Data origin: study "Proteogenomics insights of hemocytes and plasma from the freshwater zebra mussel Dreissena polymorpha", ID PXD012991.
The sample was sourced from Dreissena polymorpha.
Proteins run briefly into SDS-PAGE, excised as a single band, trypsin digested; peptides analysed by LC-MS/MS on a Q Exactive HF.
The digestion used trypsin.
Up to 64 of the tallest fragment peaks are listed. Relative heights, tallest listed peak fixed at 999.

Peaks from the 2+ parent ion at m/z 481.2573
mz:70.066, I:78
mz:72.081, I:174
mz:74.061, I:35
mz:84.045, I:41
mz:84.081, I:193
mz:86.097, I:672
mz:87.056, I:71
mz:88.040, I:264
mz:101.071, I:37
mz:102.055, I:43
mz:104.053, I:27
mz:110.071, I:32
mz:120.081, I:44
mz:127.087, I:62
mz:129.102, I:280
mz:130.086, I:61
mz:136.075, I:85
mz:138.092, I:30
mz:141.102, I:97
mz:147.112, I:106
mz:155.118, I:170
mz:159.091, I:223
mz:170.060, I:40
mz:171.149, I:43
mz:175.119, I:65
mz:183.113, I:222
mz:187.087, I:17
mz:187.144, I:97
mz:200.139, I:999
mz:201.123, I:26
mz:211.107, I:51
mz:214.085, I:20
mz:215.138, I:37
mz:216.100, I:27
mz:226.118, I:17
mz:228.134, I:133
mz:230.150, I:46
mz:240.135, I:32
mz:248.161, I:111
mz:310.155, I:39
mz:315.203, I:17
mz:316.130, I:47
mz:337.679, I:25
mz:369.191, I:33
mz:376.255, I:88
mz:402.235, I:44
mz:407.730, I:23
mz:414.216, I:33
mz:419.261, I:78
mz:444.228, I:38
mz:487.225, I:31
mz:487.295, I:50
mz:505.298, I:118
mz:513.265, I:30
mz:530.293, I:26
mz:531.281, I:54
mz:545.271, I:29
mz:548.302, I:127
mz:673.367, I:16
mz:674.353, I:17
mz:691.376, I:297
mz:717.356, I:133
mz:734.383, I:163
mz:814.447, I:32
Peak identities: 147.112 = y1, 248.161 = y2, 419.261 = y3, 548.302 = y4, 734.383 = y5, 228.134 = b2, 414.216 = b3, 129.102 = y1-H2O, 130.086 = y1-NH3, 230.150 = y2-H2O, 402.235 = y3-NH3, 530.293 = y4-H2O, 531.281 = y4-NH3, 717.356 = y5-NH3, 211.107 = b2-NH3, 87.056 = a1, 200.139 = a2, 316.130 = int(WE), 74.061 = imm. T, 84.045 = imm. E-H2O, 84.081 = imm. K-NH3, 86.097 = imm. L/I, 102.055 = imm. E, 159.091 = imm. W
Proposed sequence: NLWEK[+43.0058]TK
Confidence: 90%
Modified residues: carbamylation on K5; Molecular formula: C43H68N12O13; Intensity explained: 59%; Protein: Calreticulin (DPMN_030533, A0A9D4RI67); Residues: 346-352; Organism: Dreissena polymorpha; Observed mass: 960.500 Da; Order not shown by the fragments: N1-L2